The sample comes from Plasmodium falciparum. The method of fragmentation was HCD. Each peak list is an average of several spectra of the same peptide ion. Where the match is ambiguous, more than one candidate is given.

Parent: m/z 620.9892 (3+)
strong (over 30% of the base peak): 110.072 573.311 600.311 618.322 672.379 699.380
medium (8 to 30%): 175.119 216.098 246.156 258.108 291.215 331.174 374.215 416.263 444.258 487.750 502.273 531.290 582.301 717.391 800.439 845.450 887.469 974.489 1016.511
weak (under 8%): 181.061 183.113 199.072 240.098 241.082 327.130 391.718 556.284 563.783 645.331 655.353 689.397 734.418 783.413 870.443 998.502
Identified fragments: 175.119: y1, 246.156: y2, 374.215: y3, 502.273: y4, 573.311: y5, 672.379: y6, 800.439: y7, 887.469: y8, 1016.511: y9, 331.174: b2, 444.258: b3, 531.290: b4, 618.322: b5, 717.391: b6, 845.450: b7, 974.489: b8, 556.284: y5-NH3, 655.353: y6-NH3, 783.413: y7-NH3, 870.443: y8-NH3, 998.502: y9-H2O, 563.783: y10-H2O^2, 600.311: b5-H2O, 699.380: b6-H2O, 416.263: a3, 689.397: a6, 216.098: internal-SQ, 240.098: internal-QE-H2O, 258.108: internal-QE
Peptide call: (+144.10)-DALSSVQESQVAQQAR, probability 99%
Matched intensity: 83%; Bonds covered: 14 of 15; Stretches of unproven order: D1-A2